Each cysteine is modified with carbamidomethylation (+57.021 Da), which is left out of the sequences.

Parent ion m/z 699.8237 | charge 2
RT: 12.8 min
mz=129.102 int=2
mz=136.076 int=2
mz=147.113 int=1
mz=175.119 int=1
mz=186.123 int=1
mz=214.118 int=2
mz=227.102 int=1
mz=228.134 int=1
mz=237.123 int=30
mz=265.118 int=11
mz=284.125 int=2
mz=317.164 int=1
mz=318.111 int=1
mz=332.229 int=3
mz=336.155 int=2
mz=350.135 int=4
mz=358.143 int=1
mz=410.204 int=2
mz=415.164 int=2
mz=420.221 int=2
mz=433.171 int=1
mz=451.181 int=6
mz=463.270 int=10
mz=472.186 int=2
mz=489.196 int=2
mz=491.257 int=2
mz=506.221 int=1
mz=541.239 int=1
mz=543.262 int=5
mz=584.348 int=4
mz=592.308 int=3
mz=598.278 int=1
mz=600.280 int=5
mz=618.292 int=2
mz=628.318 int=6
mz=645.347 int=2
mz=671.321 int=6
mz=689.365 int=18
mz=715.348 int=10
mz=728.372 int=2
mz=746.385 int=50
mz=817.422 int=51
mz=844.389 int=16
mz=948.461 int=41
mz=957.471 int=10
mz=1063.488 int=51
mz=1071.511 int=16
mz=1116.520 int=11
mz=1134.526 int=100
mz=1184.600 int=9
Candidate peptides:
1. TYADMAGPEMGKK	99%
Modified residues: none; Monoisotopic mass: 1397.6319 Da; Bonds covered: 10 of 12; Source protein: Mitochondrial phosphate carrier protein (PPAR00522_LOCUS16904, A0A7S0V9K2); Residues the ladder does not order: T1-Y2, G11-K12
Ions assigned: 147.113 [y1], 332.229 [y3], 463.270 [y4], 592.308 [y5], 689.365 [y6], 746.385 [y7], 817.422 [y8], 948.461 [y9], 1063.488 [y10], 1134.526 [y11], 265.118 [b2], 336.155 [b3], 451.181 [b4], 129.102 [y1-H2O], 728.372 [y7-H2O], 1116.520 [y11-H2O], 433.171 [b4-H2O], 237.123 [a2], 186.123 [int GK], 227.102 [int PE], 284.125 [int GPE], 317.164 [int MGK], 318.111 [int ADM], 350.135 [int YAD], 358.143 [int PEM], 415.164 [int GPEM], 543.262 [int PEMGK], 136.076 [immonium Y]

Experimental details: Organism of origin: Polytomella sp. SAG 198.80. Recorded for this sample: strain: SAG 198.80; material: cells; medium: HAP medium with acetate (1 gC/L); time: exponential growth phase. The protein sample was treated with trypsin for digestion. Measured on Q Exactive HF.